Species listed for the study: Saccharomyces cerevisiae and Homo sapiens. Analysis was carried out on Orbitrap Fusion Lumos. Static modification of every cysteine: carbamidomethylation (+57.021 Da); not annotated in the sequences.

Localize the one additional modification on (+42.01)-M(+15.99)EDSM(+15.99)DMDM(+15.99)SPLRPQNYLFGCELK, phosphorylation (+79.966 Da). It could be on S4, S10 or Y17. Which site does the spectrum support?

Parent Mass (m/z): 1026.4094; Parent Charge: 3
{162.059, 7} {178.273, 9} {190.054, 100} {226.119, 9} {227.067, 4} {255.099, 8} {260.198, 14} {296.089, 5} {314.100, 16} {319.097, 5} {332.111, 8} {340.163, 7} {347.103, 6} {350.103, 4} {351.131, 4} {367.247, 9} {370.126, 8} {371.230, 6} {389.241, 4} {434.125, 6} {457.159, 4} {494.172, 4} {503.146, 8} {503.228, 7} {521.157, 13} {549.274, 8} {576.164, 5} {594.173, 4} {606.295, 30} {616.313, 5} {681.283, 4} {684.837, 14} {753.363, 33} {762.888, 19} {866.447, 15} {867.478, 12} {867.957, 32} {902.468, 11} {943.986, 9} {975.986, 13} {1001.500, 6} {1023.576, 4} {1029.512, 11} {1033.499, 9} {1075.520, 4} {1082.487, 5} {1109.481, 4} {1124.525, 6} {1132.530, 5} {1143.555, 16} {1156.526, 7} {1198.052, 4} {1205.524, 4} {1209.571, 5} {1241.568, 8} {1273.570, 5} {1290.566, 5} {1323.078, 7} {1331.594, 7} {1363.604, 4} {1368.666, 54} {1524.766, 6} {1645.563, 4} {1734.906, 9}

The location is S10: (+42.01)-M(+15.99)EDSM(+15.99)DMDM(+15.99)S(+79.97)PLRPQNYLFGCELK. Placement on S10 fits b(4) at 521.157, y(17)²⁺ at 1082.487 and y(19)²⁺ at 1205.524; placement on S4 does not. A fit to y(12)²⁺ at 762.888, y(14)²⁺ at 867.957 and y(11) at 1368.666 is obtained with S10 and not with Y17.

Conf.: 90%
Not ruled out: (+42.01)-M(+15.99)EDSMDM(+15.99)DM(+15.99)S(+79.97)PLRPQNYLFGCELK, 10%
Annotation (first sequence): 260.198: y(2) | 389.241: y(3) | 549.274: y(4) | 606.295: y(5) | 753.363: y(6) | 866.447: y(7) | 1029.512: y(8) | 1143.555: y(9) | 1368.666: y(11) | 684.837: y(11)²⁺ | 1524.766: y(12) | 762.888: y(12)²⁺ | 1734.906: y(14) | 867.957: y(14)²⁺ | 1082.487: y(17)²⁺ | 1205.524: y(19)²⁺ | 190.054: b(1) | 319.097: b(2) | 434.125: b(3) | 521.157: b(4) | 371.230: y(3)-H2O | 902.468: y(15)-H3PO4²⁺ | 975.986: y(16)-H3PO4²⁺ | 1033.499: y(17)-H3PO4²⁺ | 1156.526: y(19)-H3PO4²⁺ | 1273.570: y(21)-H3PO4²⁺ | 255.099: b(2)-CH4SO | 370.126: b(3)-CH4SO | 457.159: b(4)-CH4SO | 503.146: b(4)-H2O | 1645.563: b(13)-CH4SO | 162.059: a(1) | 226.119: int PQ | 314.100: int EDS-H2O | 332.111: int EDS | 340.163: int PQN | 347.103: int GCE | 350.103: int DSM(+15.99) | 367.247: int PLR | 494.172: int FGCE | 503.228: int PQNY | 616.313: int PQNYL